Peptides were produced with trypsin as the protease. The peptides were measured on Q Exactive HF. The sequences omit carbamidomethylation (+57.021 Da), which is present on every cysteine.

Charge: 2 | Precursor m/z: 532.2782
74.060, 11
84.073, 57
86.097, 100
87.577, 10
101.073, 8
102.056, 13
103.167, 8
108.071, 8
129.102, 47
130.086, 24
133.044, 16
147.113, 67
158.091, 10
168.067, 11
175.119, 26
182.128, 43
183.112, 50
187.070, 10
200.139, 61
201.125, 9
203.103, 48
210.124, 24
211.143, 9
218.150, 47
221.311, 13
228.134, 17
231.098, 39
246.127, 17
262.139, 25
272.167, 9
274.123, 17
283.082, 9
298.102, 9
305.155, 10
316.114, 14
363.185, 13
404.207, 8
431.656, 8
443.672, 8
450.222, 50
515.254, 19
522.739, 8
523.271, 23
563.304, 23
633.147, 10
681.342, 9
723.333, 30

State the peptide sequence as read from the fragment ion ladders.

Precursor m/z 532.2782 at 2+ works out to 1062.542 Da neutral mass.

y ladder (C-terminus first), start = water + proton (19.018):
y1 147.113: +128.095 = K
y2 262.139: +115.026 = D
y3 363.185: +101.046 = T
y4 450.222: +87.037 = S
y5 563.304: +113.082 = L/I
y6 723.333: +160.029 = C(+57.02)
Delta mass, final y ion to intact peptide (MH+): 340.22 = a gap (residues unknown)

Combined: {340.22}CLSTDK. These steps give only the mass of each gap. I and L are not distinguished.

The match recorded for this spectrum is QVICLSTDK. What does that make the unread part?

340.22 Da is QVI, whose residues add up to 340.211.
Peptide mass: 1062.538 Da (calculated).

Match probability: 0.99
Peaks accounted for: 74.06 Imm-T | 86.10 Imm-L/I | 101.07 a1 | 129.10 y1-H2O | 130.09 y1-NH3 | 133.04 Imm-C(cam) | 147.11 y1 | 183.11 int. LS-H2O | 200.14 a2 | 201.13 int. LS | 210.12 b2-H2O | 228.13 b2 | 246.13 int. IC-CO | 262.14 y2 | 274.12 int. IC | 363.19 y3 | 450.22 y4 | 523.27 prec-H2O++ | 563.30 y5 | 723.33 y6